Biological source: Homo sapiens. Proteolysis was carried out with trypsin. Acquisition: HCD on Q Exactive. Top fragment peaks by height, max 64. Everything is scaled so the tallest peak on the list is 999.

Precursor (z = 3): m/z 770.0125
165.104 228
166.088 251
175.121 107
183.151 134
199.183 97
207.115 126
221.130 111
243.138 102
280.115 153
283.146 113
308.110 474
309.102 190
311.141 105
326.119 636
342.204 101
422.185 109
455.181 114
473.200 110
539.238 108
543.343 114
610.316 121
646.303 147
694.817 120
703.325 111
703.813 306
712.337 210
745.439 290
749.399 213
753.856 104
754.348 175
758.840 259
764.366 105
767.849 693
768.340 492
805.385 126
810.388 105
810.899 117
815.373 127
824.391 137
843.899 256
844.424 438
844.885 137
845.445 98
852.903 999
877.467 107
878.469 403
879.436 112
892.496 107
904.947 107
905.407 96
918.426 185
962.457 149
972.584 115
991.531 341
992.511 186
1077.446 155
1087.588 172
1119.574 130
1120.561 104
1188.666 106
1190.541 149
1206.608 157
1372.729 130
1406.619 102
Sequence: EGSTHNWQHITDQIGMFC(cam)F, probability 99%
Modified residues: carbamidomethylation on C18; Monoisotopic mass: 2306.9837 Da; Share of listed intensity explained: 43%; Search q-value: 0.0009; Source protein: Aspartate aminotransferase, mitochondrial (GOT2, P00505); Residues: 365-383; Organism: Homo sapiens; Neutral mass: 2307.016 Da; Peptide ends: one end was not made by the enzyme
Assignments: 166.088 y1 | 308.110 y2-H2O | 326.119 y2 | 455.181 y3-H2O | 473.200 y3 | 539.238 b9++ | 646.303 b11++ | 694.817 b12-H2O++ | 703.813 b12++ | 758.840 b13-H2O++ | 767.849 b13++ | 815.373 b14-H2O++ | 824.391 b14++ | 843.899 b15-H2O++ | 852.903 b15++ | 918.426 b16++ | 1077.446 b9 | 1190.541 b10 | 1406.619 b12